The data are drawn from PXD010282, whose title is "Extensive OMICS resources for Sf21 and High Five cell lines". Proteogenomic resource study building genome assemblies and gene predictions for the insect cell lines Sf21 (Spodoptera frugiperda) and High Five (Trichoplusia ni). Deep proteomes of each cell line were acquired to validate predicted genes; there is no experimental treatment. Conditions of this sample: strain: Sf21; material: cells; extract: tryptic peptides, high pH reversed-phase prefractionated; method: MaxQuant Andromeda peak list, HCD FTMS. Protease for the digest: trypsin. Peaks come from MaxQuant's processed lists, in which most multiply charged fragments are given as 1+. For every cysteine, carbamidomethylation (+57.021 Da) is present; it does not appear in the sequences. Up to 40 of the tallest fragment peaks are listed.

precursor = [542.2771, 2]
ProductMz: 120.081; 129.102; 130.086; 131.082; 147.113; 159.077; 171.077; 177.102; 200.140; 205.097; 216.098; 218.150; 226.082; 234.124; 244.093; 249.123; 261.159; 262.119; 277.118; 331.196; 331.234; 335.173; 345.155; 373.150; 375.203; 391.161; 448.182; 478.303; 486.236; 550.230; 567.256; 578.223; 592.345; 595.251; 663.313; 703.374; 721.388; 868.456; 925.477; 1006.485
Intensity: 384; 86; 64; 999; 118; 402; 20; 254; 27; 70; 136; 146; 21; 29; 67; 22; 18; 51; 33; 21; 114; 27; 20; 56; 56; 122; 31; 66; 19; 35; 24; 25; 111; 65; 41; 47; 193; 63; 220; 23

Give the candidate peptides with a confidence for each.
SAGFENFLAK
Estimated probability: 99%

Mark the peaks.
{"147.113": "y1", "218.150": "y2", "331.234": "y3", "478.303": "y4", "592.345": "y5", "721.388": "y6", "868.456": "y7", "925.477": "y8", "159.077": "b2", "216.098": "b3", "129.102": "y1-H2O", "130.086": "y1-NH3", "200.140": "y2-H2O", "703.374": "y6-H2O", "345.155": "b4-H2O", "131.082": "a2", "177.102": "internal GF-CO", "205.097": "internal GF", "226.082": "internal EN-H2O", "234.124": "internal NF-CO", "244.093": "internal EN", "249.123": "internal FE-CO", "261.159": "internal FL", "262.119": "internal NF", "277.118": "internal FE", "373.150": "internal FEN-H2O", "375.203": "internal NFL", "391.161": "internal FEN", "448.182": "internal GFEN", "120.081": "Imm-F"}

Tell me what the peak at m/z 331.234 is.
m/z 331.234 is due to y3, that is, the last 3 residues (LAK), charge 1+.

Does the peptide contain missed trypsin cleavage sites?
It has none.